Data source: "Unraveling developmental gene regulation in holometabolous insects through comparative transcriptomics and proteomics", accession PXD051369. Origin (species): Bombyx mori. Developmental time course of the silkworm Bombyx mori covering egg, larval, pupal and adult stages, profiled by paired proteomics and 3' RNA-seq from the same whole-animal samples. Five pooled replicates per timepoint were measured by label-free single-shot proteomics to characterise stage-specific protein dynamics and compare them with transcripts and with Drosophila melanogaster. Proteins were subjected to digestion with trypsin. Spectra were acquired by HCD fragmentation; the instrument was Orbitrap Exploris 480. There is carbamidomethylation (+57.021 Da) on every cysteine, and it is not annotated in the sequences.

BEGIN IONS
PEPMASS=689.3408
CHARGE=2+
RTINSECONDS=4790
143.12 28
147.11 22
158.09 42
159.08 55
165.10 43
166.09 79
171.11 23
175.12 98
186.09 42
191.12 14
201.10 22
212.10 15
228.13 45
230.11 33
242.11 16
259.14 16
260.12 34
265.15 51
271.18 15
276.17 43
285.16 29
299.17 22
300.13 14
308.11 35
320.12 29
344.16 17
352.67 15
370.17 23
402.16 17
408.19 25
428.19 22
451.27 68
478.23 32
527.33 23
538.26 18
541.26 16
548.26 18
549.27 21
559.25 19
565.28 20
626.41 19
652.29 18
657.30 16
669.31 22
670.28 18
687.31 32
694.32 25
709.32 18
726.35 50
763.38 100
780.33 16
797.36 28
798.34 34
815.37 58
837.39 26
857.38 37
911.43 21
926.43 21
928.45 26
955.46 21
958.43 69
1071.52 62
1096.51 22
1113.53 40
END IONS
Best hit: SATQGNQQINAVF (prob. 99%)
Elemental formula: C58H92N18O21; Calculated monoisotopic mass: 1376.6684 Da; Precursor mass error: -1.0 ppm; Explained intensity: 32%; Backbone bonds with an ion: 8 of 12; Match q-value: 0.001; Observed mass: 1376.667 Da
Ion assignments: b_2 at 159.08, y_1 at 166.09, b_3-H2O at 242.11, b_3 at 260.12, y_2 at 265.15, internal NAV at 285.16, internal INA at 299.17, internal QGN at 300.13, b_4-H2O at 370.17, internal QGNQ at 428.19, b_6 at 559.25, b_7-NH3 at 670.28, b_7 at 687.31, b_8-H2O at 797.36, b_8-NH3 at 798.34, b_8 at 815.37, b_9-NH3 at 911.43, b_9 at 928.45, b_11-NH3 at 1096.51, b_11 at 1113.53